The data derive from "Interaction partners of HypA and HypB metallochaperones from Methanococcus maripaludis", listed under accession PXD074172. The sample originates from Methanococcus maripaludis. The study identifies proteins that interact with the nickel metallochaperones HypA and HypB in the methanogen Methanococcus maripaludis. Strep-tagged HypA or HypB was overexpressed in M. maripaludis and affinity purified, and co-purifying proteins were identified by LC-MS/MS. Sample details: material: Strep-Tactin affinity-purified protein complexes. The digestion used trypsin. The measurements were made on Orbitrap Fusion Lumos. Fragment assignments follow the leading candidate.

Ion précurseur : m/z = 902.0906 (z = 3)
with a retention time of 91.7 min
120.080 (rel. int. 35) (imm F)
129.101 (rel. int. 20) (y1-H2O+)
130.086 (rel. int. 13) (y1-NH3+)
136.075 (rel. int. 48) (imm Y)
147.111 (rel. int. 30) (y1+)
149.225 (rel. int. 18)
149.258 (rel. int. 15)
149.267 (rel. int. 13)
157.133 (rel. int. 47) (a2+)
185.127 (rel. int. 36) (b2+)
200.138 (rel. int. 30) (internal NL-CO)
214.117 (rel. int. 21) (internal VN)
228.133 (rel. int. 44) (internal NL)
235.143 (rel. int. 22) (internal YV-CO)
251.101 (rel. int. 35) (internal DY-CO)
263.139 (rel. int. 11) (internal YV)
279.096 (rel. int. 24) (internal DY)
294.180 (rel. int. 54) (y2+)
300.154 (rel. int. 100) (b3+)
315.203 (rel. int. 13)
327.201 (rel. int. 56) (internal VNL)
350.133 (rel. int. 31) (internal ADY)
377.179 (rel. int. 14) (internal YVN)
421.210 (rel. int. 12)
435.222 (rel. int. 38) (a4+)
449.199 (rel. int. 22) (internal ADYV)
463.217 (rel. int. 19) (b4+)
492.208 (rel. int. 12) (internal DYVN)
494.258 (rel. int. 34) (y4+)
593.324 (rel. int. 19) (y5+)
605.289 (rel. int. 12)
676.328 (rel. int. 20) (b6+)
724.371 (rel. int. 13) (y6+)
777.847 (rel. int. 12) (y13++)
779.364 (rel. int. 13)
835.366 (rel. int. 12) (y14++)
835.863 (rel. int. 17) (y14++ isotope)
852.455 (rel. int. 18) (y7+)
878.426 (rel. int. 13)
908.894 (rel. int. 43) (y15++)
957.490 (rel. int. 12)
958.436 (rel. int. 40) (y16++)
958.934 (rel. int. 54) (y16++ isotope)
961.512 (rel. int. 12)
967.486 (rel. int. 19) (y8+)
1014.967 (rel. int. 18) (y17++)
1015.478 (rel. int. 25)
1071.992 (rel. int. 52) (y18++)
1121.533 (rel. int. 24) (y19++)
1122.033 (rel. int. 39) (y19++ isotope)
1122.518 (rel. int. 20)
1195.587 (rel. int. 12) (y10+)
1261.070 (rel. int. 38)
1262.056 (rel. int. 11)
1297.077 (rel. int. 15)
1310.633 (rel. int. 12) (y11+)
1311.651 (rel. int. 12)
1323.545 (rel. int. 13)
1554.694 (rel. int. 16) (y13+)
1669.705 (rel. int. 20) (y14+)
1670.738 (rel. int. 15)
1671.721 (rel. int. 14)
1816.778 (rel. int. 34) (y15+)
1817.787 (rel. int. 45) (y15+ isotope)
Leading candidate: IADYVNLVFDDEDDLDKMVAEFK
Conf.: near certain
Chemical formula: C121H182N26O42S; Monoisotopic mass: 2703.2626 Da; Mass error: -4.7 ppm; Matched intensity: 82%; Cleavages seen: 18 of 22; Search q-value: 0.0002; Neutral mass: 2703.250 Da